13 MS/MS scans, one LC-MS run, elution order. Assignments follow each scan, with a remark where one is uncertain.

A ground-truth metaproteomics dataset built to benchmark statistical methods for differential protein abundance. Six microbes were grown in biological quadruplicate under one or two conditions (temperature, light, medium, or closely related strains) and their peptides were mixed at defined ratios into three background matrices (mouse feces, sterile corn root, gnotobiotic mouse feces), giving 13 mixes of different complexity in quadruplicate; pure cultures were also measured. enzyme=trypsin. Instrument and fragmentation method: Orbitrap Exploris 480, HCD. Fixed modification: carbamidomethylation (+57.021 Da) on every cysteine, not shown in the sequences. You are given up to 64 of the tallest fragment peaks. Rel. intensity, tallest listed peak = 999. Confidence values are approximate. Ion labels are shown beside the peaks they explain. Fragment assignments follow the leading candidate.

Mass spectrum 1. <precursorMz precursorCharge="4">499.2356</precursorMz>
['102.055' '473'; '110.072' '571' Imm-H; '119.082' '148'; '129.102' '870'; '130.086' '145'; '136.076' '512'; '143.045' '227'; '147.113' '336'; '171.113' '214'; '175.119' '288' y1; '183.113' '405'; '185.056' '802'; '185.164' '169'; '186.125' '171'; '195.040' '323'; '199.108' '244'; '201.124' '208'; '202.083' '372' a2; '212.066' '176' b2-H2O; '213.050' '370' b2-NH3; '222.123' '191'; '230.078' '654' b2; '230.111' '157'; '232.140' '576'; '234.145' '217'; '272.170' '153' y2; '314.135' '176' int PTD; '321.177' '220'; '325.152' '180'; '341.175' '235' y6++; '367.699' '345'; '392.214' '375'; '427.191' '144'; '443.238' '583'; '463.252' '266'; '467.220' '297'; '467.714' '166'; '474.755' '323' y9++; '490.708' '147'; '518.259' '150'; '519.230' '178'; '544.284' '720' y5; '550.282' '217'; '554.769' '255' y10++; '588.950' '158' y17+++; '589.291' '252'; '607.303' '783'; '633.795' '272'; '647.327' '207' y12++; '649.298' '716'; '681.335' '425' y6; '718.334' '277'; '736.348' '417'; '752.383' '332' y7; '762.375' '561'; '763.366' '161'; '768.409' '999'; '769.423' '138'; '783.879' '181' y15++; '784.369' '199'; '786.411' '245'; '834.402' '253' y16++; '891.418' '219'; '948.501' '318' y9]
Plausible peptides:
* DNPTDSAGKCPVAHGNTPR: 99%
Chemical formula: C80H128N28O30S | Error: +3.1 ppm | Intensity explained: 29% | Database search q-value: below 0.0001 | Order not shown by the fragments: D1-N2, D5-A7, G8-K9, P11-V12, G15-T17
Probably mixed in: YEREALEGSAASSK [z=3] - y1 147.11, y2 234.15, y3 321.18, y4 392.21, y5 463.25, y6 550.28, y7 607.30, b5 649.30, y8 736.35, b6 762.38, b7 891.42

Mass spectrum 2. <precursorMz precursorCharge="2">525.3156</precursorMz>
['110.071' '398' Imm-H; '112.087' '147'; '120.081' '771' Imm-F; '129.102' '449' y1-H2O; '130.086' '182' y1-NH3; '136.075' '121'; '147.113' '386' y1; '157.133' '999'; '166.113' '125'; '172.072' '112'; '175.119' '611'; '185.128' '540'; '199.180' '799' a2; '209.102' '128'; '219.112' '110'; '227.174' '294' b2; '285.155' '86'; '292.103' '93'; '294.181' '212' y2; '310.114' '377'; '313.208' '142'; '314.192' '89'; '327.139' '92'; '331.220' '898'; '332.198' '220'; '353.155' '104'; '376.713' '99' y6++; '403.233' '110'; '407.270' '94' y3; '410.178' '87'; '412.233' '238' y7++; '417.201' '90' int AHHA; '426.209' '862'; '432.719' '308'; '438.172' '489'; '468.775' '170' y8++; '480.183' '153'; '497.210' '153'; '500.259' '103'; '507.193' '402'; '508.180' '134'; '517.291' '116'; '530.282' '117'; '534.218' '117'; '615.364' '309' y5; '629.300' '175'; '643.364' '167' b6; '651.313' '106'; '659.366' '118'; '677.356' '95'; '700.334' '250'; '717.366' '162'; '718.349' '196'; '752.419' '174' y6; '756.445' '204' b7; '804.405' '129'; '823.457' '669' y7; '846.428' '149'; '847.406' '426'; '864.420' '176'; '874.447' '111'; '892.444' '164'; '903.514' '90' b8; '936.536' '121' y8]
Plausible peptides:
* IIAHHALFK: 99%
Chemical formula: C51H80N14O10 | Error: -1.5 ppm | Intensity explained: 36% | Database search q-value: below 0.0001 | Order not shown by the fragments: H5-A6
Probably mixed in: AIFAEADRR [z=2] - y1 175.12, b2 185.13, y2 331.22, b3 332.20, b4 403.23, y6 717.37, b8 874.45

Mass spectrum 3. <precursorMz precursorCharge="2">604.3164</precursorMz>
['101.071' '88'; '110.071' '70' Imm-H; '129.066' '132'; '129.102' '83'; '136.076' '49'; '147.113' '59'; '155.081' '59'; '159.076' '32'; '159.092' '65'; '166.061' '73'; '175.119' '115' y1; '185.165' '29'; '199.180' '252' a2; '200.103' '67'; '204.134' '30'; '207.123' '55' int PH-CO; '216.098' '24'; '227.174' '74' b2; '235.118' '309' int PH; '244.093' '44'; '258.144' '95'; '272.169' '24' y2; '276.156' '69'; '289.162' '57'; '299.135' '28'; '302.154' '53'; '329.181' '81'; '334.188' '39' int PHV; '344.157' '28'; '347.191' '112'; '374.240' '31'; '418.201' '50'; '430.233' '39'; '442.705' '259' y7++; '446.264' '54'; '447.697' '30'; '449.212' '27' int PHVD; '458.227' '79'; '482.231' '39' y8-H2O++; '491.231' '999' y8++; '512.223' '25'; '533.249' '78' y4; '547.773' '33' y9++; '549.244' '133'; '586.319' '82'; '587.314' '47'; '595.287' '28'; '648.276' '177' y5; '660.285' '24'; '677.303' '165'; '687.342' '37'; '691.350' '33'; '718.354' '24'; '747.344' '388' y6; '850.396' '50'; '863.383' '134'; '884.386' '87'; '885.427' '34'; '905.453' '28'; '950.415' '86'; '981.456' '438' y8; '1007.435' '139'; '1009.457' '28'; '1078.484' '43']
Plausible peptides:
* IIPHVDCTPR: 99%
Chemical formula: C52H86N16O15S | Error: +0.3 ppm | Intensity explained: 54% | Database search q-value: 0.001 | Order not shown by the fragments: C7-T8
Probably mixed in: GAAGSWQMENR [z=2] - b2 129.07, b3 200.10, y2 289.16, b5 344.16, y3 418.20, y4 549.24, y5 677.30, y6 863.38, y7 950.42, y8 1007.44

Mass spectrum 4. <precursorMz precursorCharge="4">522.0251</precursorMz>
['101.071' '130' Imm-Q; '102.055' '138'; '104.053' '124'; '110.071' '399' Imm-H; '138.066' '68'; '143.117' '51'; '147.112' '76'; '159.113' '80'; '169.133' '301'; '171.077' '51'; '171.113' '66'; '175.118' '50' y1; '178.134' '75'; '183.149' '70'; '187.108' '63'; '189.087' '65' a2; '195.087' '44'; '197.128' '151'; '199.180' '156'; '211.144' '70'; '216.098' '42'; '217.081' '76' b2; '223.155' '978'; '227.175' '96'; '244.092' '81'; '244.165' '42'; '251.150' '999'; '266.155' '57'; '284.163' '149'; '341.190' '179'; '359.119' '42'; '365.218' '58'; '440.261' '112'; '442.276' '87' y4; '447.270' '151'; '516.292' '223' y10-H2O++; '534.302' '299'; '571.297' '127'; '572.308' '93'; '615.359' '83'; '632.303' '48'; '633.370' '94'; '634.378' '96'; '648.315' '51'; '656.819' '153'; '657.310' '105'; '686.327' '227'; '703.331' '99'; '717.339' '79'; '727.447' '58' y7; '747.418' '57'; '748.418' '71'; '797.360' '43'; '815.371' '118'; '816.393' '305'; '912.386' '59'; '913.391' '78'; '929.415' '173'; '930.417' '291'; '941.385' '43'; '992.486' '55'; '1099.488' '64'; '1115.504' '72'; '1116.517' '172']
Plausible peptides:
* TDQPLVASHSNAHALTPVAR: 60%
* none of these: 40%
Probably mixed in: HIPVSVNEDMVGHK [z=3] - y1 147.11, b2 251.15, y3 341.19, y4 440.26, b4 447.27, b5 534.30, b6 633.37, y6 686.33, b7 747.42, y7 815.37, y8 929.42

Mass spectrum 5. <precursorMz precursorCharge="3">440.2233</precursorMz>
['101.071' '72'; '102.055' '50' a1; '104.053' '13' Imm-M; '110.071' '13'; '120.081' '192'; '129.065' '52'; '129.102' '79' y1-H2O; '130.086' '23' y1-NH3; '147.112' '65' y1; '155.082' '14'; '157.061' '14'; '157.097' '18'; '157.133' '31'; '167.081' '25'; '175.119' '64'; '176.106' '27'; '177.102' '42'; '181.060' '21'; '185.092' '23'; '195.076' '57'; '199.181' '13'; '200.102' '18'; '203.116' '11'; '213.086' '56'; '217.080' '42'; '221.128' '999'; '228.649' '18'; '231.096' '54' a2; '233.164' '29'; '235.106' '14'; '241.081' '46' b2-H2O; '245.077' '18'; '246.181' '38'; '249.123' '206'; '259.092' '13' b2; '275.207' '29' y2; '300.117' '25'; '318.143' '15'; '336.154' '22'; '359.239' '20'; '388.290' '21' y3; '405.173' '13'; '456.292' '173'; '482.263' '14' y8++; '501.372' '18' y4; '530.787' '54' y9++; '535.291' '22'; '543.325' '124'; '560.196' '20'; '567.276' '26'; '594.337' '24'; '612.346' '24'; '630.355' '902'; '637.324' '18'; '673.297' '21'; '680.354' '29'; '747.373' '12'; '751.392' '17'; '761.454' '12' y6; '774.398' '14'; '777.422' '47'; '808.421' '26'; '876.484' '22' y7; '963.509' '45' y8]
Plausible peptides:
* EEPSDMEILKK: 90%
Chemical formula: C56H95N13O21S | Error: -0.4 ppm | Intensity explained: 13% | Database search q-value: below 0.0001 | Order not shown by the fragments: M6-E7
Probably mixed in: TFSSPLAR [z=2] - y1 175.12, b2 249.12, b3 336.15, y3 359.24, y4 456.29, y5 543.33, y6 630.36, y7 777.42

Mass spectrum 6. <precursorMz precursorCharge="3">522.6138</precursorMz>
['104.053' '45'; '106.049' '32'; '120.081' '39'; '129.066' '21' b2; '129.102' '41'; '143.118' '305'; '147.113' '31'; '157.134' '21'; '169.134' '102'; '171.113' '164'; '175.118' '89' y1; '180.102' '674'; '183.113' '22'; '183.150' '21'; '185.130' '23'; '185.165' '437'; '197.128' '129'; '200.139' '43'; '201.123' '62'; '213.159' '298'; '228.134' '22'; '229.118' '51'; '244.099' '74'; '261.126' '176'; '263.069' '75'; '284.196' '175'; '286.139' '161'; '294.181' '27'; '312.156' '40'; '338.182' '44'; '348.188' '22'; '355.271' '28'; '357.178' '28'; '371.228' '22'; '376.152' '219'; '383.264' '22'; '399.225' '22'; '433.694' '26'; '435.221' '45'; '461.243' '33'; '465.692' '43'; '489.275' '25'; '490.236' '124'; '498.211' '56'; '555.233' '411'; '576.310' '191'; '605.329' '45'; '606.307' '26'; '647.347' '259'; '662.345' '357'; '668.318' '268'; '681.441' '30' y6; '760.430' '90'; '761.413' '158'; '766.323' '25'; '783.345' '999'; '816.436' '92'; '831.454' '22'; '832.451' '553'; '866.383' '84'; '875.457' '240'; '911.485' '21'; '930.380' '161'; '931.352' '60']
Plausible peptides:
* AGGEVVEGADPAKLPR: 60%
* none of these: 40%
Probably mixed in: LM(+15.99)DIGCYR [z=2] - b2 261.13, y2 338.18, b3 376.15, y3 498.21, y4 555.23, y5 668.32, y6 783.35, y7 930.38

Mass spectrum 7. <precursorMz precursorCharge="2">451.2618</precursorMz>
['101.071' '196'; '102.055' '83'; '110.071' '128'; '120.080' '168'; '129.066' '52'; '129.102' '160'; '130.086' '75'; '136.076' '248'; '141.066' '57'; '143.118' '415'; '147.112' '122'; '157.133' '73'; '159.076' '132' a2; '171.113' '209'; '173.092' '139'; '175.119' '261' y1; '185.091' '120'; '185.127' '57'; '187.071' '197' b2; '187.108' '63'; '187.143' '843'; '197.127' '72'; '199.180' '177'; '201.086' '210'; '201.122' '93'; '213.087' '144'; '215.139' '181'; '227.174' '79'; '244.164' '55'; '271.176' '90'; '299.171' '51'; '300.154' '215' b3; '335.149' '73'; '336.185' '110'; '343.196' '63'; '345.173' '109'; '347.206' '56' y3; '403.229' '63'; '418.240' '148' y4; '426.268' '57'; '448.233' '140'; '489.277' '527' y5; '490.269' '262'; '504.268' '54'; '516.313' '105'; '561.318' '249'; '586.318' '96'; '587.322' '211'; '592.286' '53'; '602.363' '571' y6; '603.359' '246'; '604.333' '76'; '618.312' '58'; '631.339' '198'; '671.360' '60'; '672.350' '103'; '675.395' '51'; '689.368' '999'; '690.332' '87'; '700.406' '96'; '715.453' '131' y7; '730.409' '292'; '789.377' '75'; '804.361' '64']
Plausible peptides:
* DAILAAATR: 85%
* none of these: 15%
Chemical formula: C38H68N12O13 | Error: +6.8 ppm | Intensity explained: 21% | Order not shown by the fragments: D1-A2, A7-T8

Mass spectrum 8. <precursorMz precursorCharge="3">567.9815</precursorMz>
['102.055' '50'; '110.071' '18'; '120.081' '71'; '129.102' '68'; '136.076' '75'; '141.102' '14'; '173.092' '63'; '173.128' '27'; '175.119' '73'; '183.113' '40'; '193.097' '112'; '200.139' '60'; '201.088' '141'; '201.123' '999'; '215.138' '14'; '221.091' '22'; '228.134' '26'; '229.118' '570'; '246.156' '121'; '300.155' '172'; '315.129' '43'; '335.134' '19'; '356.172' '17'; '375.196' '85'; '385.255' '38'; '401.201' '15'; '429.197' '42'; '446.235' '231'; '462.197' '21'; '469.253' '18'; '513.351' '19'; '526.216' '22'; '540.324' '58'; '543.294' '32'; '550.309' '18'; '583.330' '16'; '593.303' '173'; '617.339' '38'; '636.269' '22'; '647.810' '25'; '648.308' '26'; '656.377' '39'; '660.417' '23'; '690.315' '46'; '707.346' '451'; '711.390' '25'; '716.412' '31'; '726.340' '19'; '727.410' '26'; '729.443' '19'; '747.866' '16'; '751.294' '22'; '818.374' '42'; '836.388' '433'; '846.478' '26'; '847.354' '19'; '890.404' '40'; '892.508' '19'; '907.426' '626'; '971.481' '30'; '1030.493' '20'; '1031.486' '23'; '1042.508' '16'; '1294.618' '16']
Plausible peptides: not identified
A peptide near this m/z would explain some peaks: DLAENFAEAR [z=2] - y1 175.12, b2 229.12, y2 246.16, b3 300.16, y3 375.20, b4 429.20, y4 446.24, y5 593.30, y6 707.35, y7 836.39, y8 907.43

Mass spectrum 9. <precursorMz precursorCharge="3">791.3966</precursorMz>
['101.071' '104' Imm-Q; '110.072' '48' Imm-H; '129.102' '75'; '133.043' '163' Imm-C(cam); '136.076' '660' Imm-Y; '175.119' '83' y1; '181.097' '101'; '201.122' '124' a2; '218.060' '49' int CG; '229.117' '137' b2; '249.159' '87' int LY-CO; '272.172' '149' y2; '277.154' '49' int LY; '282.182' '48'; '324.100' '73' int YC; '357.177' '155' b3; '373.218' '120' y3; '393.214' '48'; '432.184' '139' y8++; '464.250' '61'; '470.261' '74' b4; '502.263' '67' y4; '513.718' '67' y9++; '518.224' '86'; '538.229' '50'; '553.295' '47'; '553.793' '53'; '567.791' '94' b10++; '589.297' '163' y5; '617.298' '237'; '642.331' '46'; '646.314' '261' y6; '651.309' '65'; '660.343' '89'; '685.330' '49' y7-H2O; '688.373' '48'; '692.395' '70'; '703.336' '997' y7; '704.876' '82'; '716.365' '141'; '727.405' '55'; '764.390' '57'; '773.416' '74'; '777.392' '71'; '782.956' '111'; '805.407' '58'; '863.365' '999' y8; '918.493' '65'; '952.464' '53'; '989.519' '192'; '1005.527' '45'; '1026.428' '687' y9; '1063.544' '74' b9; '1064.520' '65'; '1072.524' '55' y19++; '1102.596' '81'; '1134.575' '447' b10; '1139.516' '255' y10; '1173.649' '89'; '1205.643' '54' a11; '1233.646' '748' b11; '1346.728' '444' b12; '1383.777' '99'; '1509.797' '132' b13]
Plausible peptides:
* VEQLLIDHDAVLYCGGSETPR: 90%
Chemical formula: C102H162N28O35S | Error: +8.5 ppm | Intensity explained: 76% | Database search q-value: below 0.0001 | Order not shown by the fragments: V1-E2, L5-D9
Probably mixed in: QAPIAIALNTNEVTK [z=2] - y7 805.41, y8 918.49, y9 989.52, y11 1173.65, y13 1383.78

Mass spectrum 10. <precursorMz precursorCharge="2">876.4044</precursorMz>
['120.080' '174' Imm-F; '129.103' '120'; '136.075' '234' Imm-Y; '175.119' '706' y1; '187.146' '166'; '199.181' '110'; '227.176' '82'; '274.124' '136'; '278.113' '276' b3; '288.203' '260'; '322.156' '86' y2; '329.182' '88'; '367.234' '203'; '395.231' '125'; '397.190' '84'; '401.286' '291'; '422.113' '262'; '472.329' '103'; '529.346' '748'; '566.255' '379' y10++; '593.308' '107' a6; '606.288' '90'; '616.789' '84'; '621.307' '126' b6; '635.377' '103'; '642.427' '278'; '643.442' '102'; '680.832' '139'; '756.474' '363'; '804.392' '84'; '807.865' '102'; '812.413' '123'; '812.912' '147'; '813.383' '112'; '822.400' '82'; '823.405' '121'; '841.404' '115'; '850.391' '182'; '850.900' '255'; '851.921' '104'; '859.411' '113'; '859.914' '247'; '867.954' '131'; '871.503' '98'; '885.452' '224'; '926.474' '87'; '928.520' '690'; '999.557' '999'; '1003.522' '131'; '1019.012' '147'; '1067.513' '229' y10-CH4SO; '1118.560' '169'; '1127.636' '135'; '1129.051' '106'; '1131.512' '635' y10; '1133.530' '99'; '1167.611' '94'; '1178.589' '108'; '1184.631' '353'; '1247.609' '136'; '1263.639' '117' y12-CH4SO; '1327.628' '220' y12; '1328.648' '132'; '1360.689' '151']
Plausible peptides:
* GGYFPVPPVDSAQDM(+15.99)R: 90%
Chemical formula: C77H114N20O25S | Error: -2.4 ppm | Intensity explained: 25% | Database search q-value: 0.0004 | Order not shown by the fragments: G1-Y3, P5-V6, P7-D14

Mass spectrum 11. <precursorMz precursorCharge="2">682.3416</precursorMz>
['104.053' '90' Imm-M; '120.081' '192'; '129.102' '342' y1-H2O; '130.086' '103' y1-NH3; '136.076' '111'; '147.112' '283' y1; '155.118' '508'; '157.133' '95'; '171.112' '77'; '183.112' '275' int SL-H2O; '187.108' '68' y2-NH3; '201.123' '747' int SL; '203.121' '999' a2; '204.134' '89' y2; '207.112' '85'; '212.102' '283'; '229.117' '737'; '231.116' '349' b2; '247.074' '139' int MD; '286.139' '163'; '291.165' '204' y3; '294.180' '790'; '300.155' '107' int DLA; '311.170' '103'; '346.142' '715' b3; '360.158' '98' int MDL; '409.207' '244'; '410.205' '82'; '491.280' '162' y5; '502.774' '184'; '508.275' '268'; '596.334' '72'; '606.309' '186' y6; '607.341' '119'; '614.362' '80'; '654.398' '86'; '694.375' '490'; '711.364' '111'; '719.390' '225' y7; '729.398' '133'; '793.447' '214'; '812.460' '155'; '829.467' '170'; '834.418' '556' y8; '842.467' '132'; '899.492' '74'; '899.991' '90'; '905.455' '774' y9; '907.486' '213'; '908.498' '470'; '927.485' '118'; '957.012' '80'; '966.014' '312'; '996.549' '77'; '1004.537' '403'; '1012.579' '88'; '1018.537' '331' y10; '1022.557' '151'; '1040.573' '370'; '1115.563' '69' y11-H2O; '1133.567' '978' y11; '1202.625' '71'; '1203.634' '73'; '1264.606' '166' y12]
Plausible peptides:
* VMDLADLDSLSGK: 99%
Chemical formula: C57H98N14O22S | Error: -1.1 ppm | Intensity explained: 49% | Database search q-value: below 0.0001 | Order not shown by the fragments: S9-L10
Probably mixed in: LDGTSIRVPTPNVSVVDFK [z=3] - b2 229.12, b3 286.14, y2 294.18, y3 409.21, y4 508.28, y5 607.34, y6 694.38, y7 793.45, b8 842.47, y8 907.49, y9 1004.54, b10 1040.57

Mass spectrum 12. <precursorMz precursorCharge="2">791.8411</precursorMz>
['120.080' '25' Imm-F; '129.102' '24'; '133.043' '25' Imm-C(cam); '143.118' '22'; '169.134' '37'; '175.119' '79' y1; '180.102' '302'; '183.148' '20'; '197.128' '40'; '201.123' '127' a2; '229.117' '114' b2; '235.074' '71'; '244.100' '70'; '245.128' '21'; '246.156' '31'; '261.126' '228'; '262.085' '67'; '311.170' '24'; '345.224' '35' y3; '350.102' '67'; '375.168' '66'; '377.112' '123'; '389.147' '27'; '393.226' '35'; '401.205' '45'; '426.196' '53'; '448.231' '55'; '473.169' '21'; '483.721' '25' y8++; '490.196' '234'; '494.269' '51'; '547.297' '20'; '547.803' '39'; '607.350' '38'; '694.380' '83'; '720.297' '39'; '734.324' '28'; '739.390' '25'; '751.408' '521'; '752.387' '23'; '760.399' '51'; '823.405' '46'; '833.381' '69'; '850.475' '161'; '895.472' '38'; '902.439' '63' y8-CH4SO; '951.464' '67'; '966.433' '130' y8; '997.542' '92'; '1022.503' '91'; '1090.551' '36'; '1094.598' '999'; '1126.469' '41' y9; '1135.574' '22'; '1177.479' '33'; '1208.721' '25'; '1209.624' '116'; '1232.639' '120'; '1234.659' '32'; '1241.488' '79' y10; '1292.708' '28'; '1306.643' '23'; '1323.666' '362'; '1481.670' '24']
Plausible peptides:
* DIIDCPM(+15.99)DFDGLR: 90%
Chemical formula: C66H103N17O24S2 | Error: -8.0 ppm | Intensity explained: 13% | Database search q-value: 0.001 | Order not shown by the fragments: D1-I2, P6-D10, G11-L12
Probably mixed in: IM(+15.99)NDPFVGSLTFAR [z=2] - y2 246.16, b2 261.13, b3 375.17, y3 393.23, b4 490.20, y4 494.27, y7 751.41, b7 833.38, y8 850.48, y9 997.54, y10 1094.60, y11 1209.62, y12 1323.67

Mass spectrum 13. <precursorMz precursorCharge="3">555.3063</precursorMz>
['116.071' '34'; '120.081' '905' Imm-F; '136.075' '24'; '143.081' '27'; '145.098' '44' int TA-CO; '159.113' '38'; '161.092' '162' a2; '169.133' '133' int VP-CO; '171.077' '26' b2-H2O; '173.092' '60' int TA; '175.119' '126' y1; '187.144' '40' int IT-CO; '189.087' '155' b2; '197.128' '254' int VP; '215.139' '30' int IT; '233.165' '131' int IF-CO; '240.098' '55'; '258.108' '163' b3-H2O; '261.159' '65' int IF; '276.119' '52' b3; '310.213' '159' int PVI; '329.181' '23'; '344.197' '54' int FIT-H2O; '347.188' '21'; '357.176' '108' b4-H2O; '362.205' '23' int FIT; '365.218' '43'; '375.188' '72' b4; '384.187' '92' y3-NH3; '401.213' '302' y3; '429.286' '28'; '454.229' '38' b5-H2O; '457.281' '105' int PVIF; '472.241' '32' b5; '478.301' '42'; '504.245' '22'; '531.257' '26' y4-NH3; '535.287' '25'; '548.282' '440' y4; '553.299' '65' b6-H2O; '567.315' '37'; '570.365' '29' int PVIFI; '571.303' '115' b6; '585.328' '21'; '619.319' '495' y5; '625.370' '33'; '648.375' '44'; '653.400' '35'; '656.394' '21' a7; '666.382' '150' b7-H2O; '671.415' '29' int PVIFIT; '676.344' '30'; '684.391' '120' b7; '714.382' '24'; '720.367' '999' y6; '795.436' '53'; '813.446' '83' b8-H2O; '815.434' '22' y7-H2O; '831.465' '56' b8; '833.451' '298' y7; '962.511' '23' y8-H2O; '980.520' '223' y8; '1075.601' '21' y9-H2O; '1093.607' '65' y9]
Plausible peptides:
* TSSVPVIFITAFPER: 99%
Chemical formula: C78H122N18O22 | Error: -0.6 ppm | Intensity explained: 91% | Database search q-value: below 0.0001 | Order not shown by the fragments: T1-S2, P13-E14